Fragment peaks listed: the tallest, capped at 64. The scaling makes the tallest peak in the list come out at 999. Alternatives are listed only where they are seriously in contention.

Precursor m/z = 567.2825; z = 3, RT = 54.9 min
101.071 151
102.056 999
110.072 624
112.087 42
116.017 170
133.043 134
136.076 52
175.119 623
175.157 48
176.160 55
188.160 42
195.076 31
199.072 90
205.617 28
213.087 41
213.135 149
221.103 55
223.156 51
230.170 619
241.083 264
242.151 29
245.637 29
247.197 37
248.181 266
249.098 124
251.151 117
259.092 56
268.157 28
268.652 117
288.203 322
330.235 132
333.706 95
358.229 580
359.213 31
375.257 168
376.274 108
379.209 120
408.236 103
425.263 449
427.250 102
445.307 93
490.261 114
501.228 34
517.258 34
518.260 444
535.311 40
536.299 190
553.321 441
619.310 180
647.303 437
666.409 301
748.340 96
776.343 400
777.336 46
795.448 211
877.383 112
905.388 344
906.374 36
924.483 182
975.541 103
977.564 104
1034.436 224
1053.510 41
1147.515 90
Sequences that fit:
1. [TMT6plex]-QC[Carbamidomethyl]EEEELQHLR (prob. 99%)
Modifications: a TMT 6/10/11-plex tag on the N-terminus and carbamidomethylation on C2
Monoisotopic mass: 1698.8198 Da
Bonds covered: 10 of 10
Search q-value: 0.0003
From protein: Complement component C7 (C7, A0ABI7YWA4)
Organism: Felis catus
Residues whose order the peaks leave open: none
Assigned peaks:
102.056: imm(E)
110.072: imm(H)
175.119: y1
230.170: intact tag
358.229: b1
425.263: y3
518.260: b2
553.321: y4
647.303: b3
776.343: b4
905.388: b5
288.203: y2
666.409: y5
241.083: internal-EE-H2O
1034.436: b6
795.448: y6
536.299: y4-NH3
924.483: y7
619.310: a3
101.071: imm(Q)
213.135: y3^2
133.043: imm(C(cam))
330.235: a1
379.209: internal-LQH
268.652: y4-NH3^2
251.151: internal-HL
490.261: a2
408.236: y3-NH3
333.706: y5^2
1147.515: b7
259.092: internal-EE
223.156: internal-HL-CO
112.087: imm(R-NH3)
535.311: y4-H2O
501.228: b2-NH3
242.151: internal-LQ

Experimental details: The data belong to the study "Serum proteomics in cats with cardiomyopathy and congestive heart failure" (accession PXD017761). The sample derives from Felis catus. The study looks for serum protein biomarkers of feline primary cardiomyopathy with congestive heart failure. Serum from cats with cardiomyopathy and congestive heart failure, cats with asymptomatic cardiomyopathy and healthy cats was compared by TMT-based quantitative proteomics. Each run is a TMT sixplex pool of five samples plus a pooled internal standard. The proteins underwent trypsin digestion. Run on Q Exactive.